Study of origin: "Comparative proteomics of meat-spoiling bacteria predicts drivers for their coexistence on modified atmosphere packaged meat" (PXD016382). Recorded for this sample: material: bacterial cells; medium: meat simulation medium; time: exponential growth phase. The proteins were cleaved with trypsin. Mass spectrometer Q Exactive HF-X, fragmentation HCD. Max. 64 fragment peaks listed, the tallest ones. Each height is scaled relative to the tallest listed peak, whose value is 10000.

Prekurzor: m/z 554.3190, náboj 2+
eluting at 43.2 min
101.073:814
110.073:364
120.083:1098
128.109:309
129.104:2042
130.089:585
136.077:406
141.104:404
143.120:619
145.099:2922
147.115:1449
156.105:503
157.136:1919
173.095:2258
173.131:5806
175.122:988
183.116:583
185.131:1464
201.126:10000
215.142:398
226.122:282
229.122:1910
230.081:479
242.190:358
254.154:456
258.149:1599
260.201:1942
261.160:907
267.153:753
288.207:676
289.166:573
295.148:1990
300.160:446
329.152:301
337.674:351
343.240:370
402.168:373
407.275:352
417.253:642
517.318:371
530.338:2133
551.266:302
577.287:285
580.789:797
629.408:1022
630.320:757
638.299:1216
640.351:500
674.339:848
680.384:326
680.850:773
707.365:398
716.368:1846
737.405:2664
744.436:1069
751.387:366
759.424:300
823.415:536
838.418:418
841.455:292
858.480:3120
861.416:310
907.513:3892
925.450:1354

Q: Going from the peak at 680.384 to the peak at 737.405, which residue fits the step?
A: Observed 57.021, residue mass 57.021, matched to glycine (G).

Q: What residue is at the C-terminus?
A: It is arginine (R).

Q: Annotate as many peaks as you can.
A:
  175.122 y1+
  517.318 y4+
  680.384 y5+
  737.405 y6+
  907.513 y8+
  201.126 b2+
  258.149 b3+
  183.116 b2-H2O+
  173.131 a2+
  101.073 Imm-Q
  136.077 Imm-Y

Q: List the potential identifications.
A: TVGIGYTLQR
P(correct): 98%

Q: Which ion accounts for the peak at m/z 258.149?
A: m/z 258.149 is identified as b3+, representing the first 3 residues (TVG), charge 1+.